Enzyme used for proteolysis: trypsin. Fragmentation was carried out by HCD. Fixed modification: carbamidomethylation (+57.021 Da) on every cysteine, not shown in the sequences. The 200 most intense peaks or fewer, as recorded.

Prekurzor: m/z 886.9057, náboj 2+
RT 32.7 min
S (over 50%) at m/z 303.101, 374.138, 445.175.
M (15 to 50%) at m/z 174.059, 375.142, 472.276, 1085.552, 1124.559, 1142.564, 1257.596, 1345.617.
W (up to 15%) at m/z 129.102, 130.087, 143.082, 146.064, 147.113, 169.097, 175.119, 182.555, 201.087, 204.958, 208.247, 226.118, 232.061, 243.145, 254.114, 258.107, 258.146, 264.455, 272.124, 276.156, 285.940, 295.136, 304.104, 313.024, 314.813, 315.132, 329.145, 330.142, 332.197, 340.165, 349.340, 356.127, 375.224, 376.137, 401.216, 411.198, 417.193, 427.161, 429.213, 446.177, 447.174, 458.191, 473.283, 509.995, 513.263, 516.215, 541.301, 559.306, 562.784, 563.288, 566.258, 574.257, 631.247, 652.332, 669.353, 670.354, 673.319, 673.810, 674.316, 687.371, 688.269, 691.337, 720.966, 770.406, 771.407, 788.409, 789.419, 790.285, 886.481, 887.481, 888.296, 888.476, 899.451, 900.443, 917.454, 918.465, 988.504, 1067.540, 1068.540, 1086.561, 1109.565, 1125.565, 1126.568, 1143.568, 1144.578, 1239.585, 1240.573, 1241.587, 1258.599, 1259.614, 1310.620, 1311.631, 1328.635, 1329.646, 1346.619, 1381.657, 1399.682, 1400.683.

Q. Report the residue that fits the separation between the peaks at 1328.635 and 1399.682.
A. The two peaks differ by 71.047; this matches alanine (A), residue mass 71.037.

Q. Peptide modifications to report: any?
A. Yes. Present: acetylation on the N-terminus.

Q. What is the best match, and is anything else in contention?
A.
* (+42.01)-MEAAADGPAETQSPVEK (confidence 99%)

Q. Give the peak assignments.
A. 374.138 [b3], 445.175 [b4], 303.101 [b2], 1142.564 [y11], 1124.559 [y11-H2O], 1257.596 [y12], 1085.552 [y10], 472.276 [y4], 375.142 [b3 iso1], 174.059 [b1], 1067.540 [y10-H2O], 446.177 [b4 iso1], 1239.585 [y12-H2O], 1310.620 [y13-H2O], 1125.565 [y11-H2O iso1], 1258.599 [y12 iso1], 1328.635 [y13], 516.215 [b5], 559.306 [y5], 1240.573 [y12-NH3], 1143.568 [y11 iso1], 1086.561 [y10 iso1], 788.409 [y7], 1329.646 [y13 iso1], 1311.631 [y13-H2O iso1], 1068.540 [y10-H2O iso1], 541.301 [y5-H2O], 276.156 [y2], 304.104 [b2 iso1], 770.406 [y7-H2O], 146.064 [a1], 1381.657 [y14-H2O], 473.283 [y4 iso1], 201.087 [internal EA], 147.113 [y1], 258.146 [y2-H2O], 329.145 [internal AAAD], 917.454 [y8], 272.124 [internal EAA], 356.127 [b3-H2O], 1241.587 [y12-NH3 iso1], 771.407 [y7-H2O iso1], 899.451 [y8-H2O], 900.443 [y8-NH3], 1126.568 [y11-H2O iso2], 1400.683 [y14 iso1], 631.247 [b6], 688.269 [b7], 1399.682 [y14], 1144.578 [y11 iso2], 687.371 [y6], 427.161 [b4-H2O], 789.419 [y7 iso1], 226.118 [internal GPA], 669.353 [y6-H2O], 143.082 [internal AA], 562.784 [y11-H2O 2+], 315.132 [internal AADG], 918.465 [y8 iso1], 988.504 [y9], 670.354 [y6-H2O iso1], 691.337 [y14-H2O 2+], 563.288 [y11-H2O 2+ iso1], 258.107 [internal AAD], 375.224 [y3], 254.114 [internal EAA-H2O], 130.087 [y1-NH3], 129.102 [y1-H2O], 169.097 [internal PA]

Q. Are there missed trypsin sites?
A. Zero missed sites.

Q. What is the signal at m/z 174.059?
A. The peak at m/z 174.059 comes from b1, that is, the first residue (M), charge 1+.